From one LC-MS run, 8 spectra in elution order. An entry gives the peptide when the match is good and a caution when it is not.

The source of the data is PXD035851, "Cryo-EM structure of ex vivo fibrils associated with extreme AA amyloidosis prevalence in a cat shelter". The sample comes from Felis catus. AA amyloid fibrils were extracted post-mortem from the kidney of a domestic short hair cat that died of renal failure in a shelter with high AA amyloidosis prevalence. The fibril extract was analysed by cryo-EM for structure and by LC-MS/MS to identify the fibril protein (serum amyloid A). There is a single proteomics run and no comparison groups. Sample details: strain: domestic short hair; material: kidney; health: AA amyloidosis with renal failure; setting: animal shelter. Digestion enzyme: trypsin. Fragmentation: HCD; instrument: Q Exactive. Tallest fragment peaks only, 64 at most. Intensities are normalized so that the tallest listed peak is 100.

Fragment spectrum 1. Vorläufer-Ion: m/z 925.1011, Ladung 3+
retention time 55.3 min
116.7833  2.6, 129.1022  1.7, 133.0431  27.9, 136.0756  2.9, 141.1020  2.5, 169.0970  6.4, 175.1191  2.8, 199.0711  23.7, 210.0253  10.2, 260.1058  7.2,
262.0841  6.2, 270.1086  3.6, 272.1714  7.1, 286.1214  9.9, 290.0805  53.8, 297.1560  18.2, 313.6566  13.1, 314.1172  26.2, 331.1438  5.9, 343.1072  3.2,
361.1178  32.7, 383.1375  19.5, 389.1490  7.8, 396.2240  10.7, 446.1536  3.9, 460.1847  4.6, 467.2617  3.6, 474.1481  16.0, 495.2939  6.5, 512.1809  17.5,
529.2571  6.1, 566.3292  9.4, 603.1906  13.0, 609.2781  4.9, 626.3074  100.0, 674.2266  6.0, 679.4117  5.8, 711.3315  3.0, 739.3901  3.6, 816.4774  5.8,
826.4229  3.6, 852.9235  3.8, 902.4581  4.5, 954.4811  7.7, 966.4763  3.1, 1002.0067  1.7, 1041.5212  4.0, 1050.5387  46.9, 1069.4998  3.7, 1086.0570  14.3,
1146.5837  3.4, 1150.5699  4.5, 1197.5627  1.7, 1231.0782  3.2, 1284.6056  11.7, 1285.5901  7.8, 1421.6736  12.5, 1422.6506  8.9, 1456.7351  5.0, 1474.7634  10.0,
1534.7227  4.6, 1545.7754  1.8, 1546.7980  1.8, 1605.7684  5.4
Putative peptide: C[+39.9949]AVC[+57.0215]EAPAQVVALHSQDQSIPPC[+57.0215]PR
Assignment confidence: moderate, 70%
Marked peaks:
- 133.0431: imm C(cam)
- 141.1020: int(AP-CO)
- 169.0970: int(AP)
- 175.1191: y1
- 260.1058: int(VC[+57.0215])
- 262.0841: int(C[+57.0215]E-CO)
- 272.1714: y2
- 286.1214: a3
- 290.0805: int(C[+57.0215]E)
- 297.1560: int(PAQ)
- 313.6566: y5++
- 314.1172: b3
- 331.1438: int(AVC[+57.0215])
- 343.1072: int(C[+57.0215]EA-H2O)
- 361.1178: int(C[+57.0215]EA)
- 389.1490: int(VC[+57.0215]E)
- 396.2240: int(PAQV)
- 446.1536: a4
- 460.1847: int(AVC[+57.0215]E)
- 474.1481: b4
- 495.2939: int(PAQVV)
- 529.2571: y4
- 566.3292: int(PAQVVA)
- 603.1906: b5
- 609.2781: y5-NH3
- 626.3074: y5
- 674.2266: b6
- 711.3315: y12++
- 739.3901: y6
- 826.4229: y7
- 852.9235: y15++
- 902.4581: y16++
- 954.4811: y8
- 966.4763: y17++
- 1002.0067: y18++
- 1041.5212: y19-H2O++
- 1050.5387: y19++
- 1069.4998: y9
- 1086.0570: y20++
- 1150.5699: y21++
- 1197.5627: y10
- 1284.6056: y11
- 1421.6736: y12
- 1534.7227: y13
- 1605.7684: y14

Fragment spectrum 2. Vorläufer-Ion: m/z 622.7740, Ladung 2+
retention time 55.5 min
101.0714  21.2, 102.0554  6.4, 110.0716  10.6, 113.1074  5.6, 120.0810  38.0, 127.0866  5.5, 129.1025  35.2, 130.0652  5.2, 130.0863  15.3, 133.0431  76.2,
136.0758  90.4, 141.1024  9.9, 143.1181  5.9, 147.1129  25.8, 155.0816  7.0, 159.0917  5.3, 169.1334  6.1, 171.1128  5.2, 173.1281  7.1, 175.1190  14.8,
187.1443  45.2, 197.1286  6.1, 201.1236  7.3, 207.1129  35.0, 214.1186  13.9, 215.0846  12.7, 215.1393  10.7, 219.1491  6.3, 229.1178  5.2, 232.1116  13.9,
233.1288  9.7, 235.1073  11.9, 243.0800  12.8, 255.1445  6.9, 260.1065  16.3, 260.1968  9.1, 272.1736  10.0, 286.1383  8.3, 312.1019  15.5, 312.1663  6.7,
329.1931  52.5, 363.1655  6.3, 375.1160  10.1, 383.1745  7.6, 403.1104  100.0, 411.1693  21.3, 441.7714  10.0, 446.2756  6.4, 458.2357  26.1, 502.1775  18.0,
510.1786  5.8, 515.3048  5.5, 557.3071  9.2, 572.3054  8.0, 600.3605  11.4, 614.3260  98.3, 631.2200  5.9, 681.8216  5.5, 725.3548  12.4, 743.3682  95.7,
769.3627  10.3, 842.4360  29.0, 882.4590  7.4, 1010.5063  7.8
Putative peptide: C[+39.9949]VC[+57.0215]VEGVEGPR
Assignment confidence: moderate, 75%
Marked peaks:
- 102.0554: imm E
- 127.0866: int(GP-CO)
- 133.0431: imm C(cam)
- 155.0816: int(GP)
- 175.1190: y1
- 201.1236: int(VE-CO)
- 215.0846: a2
- 229.1178: int(VE)
- 232.1116: int(VC[+57.0215]-CO)
- 243.0800: b2
- 255.1445: y2-NH3
- 260.1065: int(VC[+57.0215])
- 272.1736: y2
- 286.1383: int(VEG)
- 312.1663: y3-NH3
- 329.1931: y3
- 375.1160: a3
- 403.1104: b3
- 458.2357: y4
- 502.1775: b4
- 557.3071: y5
- 614.3260: y6
- 631.2200: b5
- 725.3548: y7-H2O
- 743.3682: y7
- 842.4360: y8

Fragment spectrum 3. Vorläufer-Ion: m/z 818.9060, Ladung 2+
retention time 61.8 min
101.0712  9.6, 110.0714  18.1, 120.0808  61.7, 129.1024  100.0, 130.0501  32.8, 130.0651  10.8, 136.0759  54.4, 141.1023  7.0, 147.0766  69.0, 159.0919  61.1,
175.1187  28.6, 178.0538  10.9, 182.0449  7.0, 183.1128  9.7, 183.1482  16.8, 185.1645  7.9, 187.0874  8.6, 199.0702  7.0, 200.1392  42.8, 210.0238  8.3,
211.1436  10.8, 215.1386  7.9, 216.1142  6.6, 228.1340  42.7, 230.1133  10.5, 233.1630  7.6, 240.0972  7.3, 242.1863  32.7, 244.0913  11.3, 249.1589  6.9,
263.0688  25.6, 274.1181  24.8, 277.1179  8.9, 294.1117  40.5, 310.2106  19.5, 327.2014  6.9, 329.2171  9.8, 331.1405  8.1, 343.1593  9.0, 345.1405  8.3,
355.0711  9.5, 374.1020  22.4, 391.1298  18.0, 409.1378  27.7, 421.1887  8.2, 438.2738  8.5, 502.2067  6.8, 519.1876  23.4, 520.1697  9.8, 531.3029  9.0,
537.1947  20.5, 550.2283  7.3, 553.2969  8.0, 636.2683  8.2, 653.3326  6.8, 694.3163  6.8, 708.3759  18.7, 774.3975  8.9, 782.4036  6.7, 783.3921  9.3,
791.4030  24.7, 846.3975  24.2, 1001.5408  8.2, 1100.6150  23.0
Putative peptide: LKSWFEPLVQDM[+15.9949]Q
Assignment confidence: very strong, 99%
Marked peaks:
- 101.0712: imm Q
- 120.0808: imm F
- 130.0501: y1-NH3
- 147.0766: y1
- 159.0919: imm W
- 183.1482: int(PL-CO)
- 200.1392: int(VQ-CO)
- 211.1436: int(PL)
- 228.1340: int(VQ)
- 230.1133: y2-CH4SO
- 242.1863: b2
- 244.0913: int(QD)
- 263.0688: int(DM[+15.9949])
- 274.1181: int(SW)
- 277.1179: int(FE)
- 294.1117: y2
- 310.2106: int(PLV)
- 329.2171: b3
- 343.1593: int(VQD)
- 345.1405: y3-CH4SO
- 391.1298: y3-H2O
- 409.1378: y3
- 421.1887: int(SWF)
- 519.1876: y4-H2O
- 520.1697: y4-NH3
- 537.1947: y4
- 550.2283: int(SWFE)
- 553.2969: int(PLVQD)
- 636.2683: y5
- 782.4036: y7-CH4SO
- 791.4030: b6
- 846.3975: y7
- 1001.5408: b8
- 1100.6150: b9

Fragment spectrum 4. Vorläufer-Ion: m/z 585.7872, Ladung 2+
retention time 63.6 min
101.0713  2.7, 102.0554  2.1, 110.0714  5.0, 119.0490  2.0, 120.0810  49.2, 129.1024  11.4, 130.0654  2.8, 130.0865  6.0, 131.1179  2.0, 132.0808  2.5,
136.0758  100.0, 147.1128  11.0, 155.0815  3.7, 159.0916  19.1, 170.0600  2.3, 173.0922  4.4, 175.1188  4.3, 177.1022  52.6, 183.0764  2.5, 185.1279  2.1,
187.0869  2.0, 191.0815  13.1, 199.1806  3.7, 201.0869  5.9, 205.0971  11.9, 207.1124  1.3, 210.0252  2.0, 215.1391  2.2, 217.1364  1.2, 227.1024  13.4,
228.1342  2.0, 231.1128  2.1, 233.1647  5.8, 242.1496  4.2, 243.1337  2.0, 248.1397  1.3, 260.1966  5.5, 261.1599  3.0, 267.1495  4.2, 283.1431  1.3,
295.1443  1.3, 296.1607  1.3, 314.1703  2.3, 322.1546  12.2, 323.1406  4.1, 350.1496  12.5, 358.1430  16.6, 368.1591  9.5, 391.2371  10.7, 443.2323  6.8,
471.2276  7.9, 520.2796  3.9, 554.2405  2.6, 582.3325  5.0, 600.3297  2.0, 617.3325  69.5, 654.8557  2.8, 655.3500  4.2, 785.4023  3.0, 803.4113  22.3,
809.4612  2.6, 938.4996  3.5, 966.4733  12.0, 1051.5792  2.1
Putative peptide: GFYWPEMLK
Assignment confidence: very strong, 99%
Marked peaks:
- 102.0554: imm E
- 120.0810: imm F
- 129.1024: y1-H2O
- 130.0865: y1-NH3
- 136.0758: imm Y
- 147.1128: y1
- 159.0916: imm W
- 177.1022: a2
- 187.0869: b2-H2O
- 205.0971: b2
- 227.1024: int(PE)
- 260.1966: y2
- 350.1496: b3-H2O
- 358.1430: int(PEM)
- 368.1591: b3
- 391.2371: y3
- 471.2276: int(PEML)
- 520.2796: y4
- 554.2405: b4
- 617.3325: y5
- 785.4023: y6-H2O
- 803.4113: y6
- 966.4733: y7

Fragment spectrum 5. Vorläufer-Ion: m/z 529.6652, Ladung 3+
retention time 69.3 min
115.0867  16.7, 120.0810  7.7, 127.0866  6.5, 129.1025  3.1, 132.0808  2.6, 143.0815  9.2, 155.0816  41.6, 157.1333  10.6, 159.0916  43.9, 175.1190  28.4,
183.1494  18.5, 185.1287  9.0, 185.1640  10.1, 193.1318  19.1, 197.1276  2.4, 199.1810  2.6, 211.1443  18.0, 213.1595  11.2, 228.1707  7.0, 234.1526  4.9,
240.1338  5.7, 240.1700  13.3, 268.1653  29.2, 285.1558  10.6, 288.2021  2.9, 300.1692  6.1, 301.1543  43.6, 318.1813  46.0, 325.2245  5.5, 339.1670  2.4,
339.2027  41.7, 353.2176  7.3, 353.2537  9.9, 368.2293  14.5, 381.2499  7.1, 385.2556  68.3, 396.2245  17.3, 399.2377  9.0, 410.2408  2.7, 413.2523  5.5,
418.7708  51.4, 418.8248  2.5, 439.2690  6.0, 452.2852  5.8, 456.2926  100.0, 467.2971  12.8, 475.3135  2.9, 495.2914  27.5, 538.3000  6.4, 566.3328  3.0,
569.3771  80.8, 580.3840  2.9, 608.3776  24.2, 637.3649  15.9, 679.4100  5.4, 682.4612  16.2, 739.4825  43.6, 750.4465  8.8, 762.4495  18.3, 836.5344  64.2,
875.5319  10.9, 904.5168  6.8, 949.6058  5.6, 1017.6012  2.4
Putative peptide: AAPLQGVLPGLLAPLR via the M+1 peak
Assignment confidence: very strong, 99%
Marked peaks:
- 115.0867: a2
- 127.0866: int(PG-CO)
- 143.0815: b2
- 155.0816: int(PG)
- 157.1333: int(LA-CO)
- 175.1190: y1
- 183.1494: int(PL-CO)
- 185.1287: int(LA)
- 185.1640: int(VL-CO)
- 193.1318: y3++
- 211.1443: int(PL)
- 213.1595: int(VL)
- 240.1338: b3
- 268.1653: int(LPG)
- 285.1558: int(QGV)
- 288.2021: y2
- 325.2245: a4
- 339.2027: int(PLQ)
- 353.2176: b4
- 368.2293: y3-NH3
- 381.2499: int(LPGL)
- 385.2556: y3
- 396.2245: int(PLQG)
- 410.2408: int(APLQ)
- 418.7708: y8++
- 439.2690: y4-NH3
- 452.2852: int(PGLLA)
- 456.2926: y4
- 475.3135: y9++
- 495.2914: int(PLQGV)
- 538.3000: b6
- 569.3771: y5
- 608.3776: int(PLQGVL)
- 637.3649: b7
- 682.4612: y6
- 739.4825: y7
- 750.4465: b8
- 836.5344: y8
- 904.5168: b10
- 1017.6012: b11

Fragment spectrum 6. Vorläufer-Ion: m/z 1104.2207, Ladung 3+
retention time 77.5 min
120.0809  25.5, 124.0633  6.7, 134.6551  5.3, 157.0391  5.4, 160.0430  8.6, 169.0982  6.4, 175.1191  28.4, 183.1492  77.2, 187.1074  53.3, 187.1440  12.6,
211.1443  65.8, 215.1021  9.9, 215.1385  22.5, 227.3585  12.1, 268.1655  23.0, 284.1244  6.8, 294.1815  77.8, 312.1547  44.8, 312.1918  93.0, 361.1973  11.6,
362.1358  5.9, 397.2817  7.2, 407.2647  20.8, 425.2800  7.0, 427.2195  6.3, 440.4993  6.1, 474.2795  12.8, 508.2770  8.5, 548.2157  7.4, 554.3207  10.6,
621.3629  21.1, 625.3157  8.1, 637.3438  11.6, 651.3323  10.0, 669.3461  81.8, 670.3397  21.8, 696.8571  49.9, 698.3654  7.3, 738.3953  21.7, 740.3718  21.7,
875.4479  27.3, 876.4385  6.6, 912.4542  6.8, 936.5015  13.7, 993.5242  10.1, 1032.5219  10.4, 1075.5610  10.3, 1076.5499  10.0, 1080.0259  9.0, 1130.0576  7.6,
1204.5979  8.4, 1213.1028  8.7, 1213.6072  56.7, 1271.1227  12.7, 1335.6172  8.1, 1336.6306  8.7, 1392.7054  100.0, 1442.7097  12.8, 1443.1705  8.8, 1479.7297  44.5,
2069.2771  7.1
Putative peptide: DVPLTIEDPAVGFMETLSPGYSIHTYLWR via the M+3 peak
Assignment confidence: strong, 90%
Marked peaks:
- 120.0809: imm F
- 175.1191: y1
- 187.1074: a2
- 215.1021: b2
- 268.1655: int(PAV)
- 284.1244: int(DPA)
- 294.1815: int(PLT-H2O)
- 312.1547: b3
- 312.1918: int(PLT)
- 361.1973: y2
- 362.1358: int(MET)
- 474.2795: y3
- 508.2770: b5-H2O
- 554.3207: int(PLTIE)
- 621.3629: b6-H2O
- 637.3438: y4
- 669.3461: int(PLTIED)
- 696.8571: y11++
- 738.3953: y5
- 740.3718: y12++
- 875.4479: y6
- 1075.5610: y8
- 1204.5979: y21-NH3++
- 1213.1028: y21++
- 1213.6072: y21++ iso1
- 1392.7054: y11
- 1479.7297: y12

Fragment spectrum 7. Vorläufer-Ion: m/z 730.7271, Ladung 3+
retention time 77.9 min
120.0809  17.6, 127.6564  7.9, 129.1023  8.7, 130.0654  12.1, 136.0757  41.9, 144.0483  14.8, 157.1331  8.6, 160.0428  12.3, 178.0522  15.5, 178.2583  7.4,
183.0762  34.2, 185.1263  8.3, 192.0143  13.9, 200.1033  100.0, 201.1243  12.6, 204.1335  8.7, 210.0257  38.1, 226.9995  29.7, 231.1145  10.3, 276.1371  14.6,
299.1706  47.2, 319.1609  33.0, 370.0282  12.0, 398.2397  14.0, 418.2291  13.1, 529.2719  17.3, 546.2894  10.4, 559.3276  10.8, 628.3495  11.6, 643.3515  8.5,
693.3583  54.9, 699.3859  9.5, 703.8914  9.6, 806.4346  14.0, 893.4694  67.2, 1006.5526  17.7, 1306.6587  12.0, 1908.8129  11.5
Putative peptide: AQVVMVAALDNAISLFQVDGK via the M+1 peak
Assignment confidence: very strong, 99%
Marked peaks:
- 120.0809: imm F
- 129.1023: y1-H2O
- 157.1331: int(AL-CO)
- 183.0762: b2-NH3
- 185.1263: int(AL)
- 200.1033: b2
- 201.1243: int(IS)
- 204.1335: y2
- 231.1145: int(VM)
- 299.1706: b3
- 319.1609: y3
- 398.2397: b4
- 418.2291: y4
- 529.2719: b5
- 546.2894: y5
- 628.3495: b6
- 693.3583: y6
- 699.3859: b7
- 806.4346: y7
- 893.4694: y8
- 1006.5526: y9
- 1306.6587: y12

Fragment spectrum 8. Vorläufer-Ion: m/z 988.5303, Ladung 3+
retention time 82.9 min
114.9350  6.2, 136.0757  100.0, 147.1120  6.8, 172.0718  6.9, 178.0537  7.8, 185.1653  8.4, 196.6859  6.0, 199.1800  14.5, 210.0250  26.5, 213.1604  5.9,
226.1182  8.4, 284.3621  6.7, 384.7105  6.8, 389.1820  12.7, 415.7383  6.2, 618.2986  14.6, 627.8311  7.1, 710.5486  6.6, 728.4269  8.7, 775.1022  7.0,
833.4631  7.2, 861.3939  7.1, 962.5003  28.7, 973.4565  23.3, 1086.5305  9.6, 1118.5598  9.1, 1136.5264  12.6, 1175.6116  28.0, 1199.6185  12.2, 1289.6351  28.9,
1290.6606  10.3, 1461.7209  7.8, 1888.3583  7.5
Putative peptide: LLPQYLDQDLYVVINGGVEETTELLK via the M+1 peak
Assignment confidence: strong, 90%
Marked peaks:
- 136.0757: imm Y
- 147.1120: y1
- 172.0718: int(NG)
- 185.1653: int(VI-CO)
- 199.1800: a2
- 213.1604: int(VI)
- 226.1182: int(PQ)
- 389.1820: int(PQY)
- 728.4269: b6
- 833.4631: y7
- 962.5003: y8
- 1086.5305: b9
- 1175.6116: y11
- 1199.6185: b10
- 1289.6351: y12